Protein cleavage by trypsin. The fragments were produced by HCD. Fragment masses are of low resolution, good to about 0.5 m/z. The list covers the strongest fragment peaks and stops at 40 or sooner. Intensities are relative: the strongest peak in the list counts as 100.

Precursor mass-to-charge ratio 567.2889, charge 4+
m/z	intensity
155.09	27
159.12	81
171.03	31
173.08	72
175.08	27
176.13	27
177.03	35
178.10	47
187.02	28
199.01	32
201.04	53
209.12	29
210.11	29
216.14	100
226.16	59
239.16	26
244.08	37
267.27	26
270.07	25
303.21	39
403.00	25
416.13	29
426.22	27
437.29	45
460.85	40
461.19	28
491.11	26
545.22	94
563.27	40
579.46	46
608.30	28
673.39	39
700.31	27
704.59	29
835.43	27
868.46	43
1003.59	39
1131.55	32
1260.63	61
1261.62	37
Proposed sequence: SVAE(+57.02)SPQLHEEESLKEQLR
Certainty: 30%
Could also be: (+57.02)-SVAESPQLHEEESLKEQLR (confidence 20%)
The fragments leave the site open.
Precursor neutral mass: 2265.126 Da
Assigned peaks, taking the likeliest candidate: 159.12 (a2) | 175.08 (y1) | 187.02 (b2) | 209.12 (y3^2) | 270.07 (y2-H2O) | 416.13 (y3 or a4) | 426.22 (b4-H2O) | 437.29 (y7^2) | 545.22 (y4) | 579.46 (y14^3) | 608.30 (y15^3) | 673.39 (y5) | 868.46 (y14^2) | 1131.55 (y9) | 1260.63 (y10) | 1261.62 (y10+i)